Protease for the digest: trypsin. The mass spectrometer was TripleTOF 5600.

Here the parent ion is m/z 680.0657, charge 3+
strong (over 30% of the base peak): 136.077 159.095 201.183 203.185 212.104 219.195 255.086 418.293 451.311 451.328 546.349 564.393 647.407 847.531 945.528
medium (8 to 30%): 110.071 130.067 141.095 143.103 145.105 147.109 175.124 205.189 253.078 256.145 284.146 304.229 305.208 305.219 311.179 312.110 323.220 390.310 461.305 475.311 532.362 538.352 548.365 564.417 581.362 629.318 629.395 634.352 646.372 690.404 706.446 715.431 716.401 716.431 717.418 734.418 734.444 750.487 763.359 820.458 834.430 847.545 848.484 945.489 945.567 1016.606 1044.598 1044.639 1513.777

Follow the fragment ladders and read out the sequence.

In neutral form, the 3+ precursor at m/z 680.0657 has a mass of 2037.175 Da.

For the y series, read from the C-terminus and start from water plus a proton (19.018):
y1 451.311: +432.293 = K(+304.21)
y2 564.393: +113.082 = L/I
y3 750.487: +186.094 = W
y4 847.531: +97.044 = P
Delta (MH+ - last y): 1190.65 = residues not identified by this step

b ladder, starting at 1.007 for a proton, read from the N-terminus:
b1 418.293: +417.286 = L/I with the terminal +304.21
b2 546.349: +128.056 = Q
b3 647.407: +101.058 = T
b4 734.444: +87.037 = S
b6 945.528: +211.084 = maybe N + P; order not shown
b7 1044.598: +99.070 = V

The complement of y 847.531 lies 147.06 from b 1044.598: F

Together the steps give (itraq8)-LQTS[211.084 Da]VFPWLK(itraq8), with each open stretch written as its mass. I and L are not distinguished.

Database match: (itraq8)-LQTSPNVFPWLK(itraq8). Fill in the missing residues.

211.084: PN, 211.096 by calculation
The peptide's calculated mass is 2037.187 Da.

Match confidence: high, 99%
Annotation:
Imm-W: 159.095
b_1: 418.293
y_1: 451.311
b_2: 546.349
y_2: 564.393
b_3-H2O: 629.395
b_3: 647.407
b_4-H2O: 716.431
b_4-NH3: 717.418
b_4: 734.444
y_3: 750.487
y_4: 847.531
b_6: 945.528
a_7: 1016.606
b_7: 1044.598